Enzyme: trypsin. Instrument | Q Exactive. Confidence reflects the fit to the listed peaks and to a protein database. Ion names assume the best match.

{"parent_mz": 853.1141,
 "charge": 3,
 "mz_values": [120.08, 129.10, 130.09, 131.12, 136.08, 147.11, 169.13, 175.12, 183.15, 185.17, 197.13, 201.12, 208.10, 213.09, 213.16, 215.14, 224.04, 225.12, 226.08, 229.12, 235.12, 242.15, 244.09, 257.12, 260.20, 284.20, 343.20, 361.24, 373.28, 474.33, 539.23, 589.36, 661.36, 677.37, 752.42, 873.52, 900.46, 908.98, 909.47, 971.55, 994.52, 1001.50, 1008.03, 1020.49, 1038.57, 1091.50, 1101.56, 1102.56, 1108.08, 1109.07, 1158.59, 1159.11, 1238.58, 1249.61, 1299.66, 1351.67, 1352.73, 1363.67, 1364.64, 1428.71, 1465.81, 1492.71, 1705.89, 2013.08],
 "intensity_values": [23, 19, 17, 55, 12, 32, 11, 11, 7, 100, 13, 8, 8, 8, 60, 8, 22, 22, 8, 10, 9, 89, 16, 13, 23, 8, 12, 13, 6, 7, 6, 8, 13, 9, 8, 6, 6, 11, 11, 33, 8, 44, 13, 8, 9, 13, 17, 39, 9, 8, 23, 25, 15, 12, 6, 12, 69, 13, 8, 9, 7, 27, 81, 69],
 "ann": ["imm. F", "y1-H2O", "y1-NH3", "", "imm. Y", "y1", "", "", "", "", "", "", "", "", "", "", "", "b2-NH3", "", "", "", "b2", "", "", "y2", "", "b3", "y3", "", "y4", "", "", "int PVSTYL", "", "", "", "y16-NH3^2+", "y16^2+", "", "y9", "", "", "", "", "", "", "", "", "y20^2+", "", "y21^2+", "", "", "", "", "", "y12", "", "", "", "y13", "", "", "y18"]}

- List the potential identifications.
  {"LQTSDPVSTYLPHFPNGQTITLK": "very high, 99%"}

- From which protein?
  Putative penicillin-binding protein PbpX (pbpX, O31773), residues 153 to 175.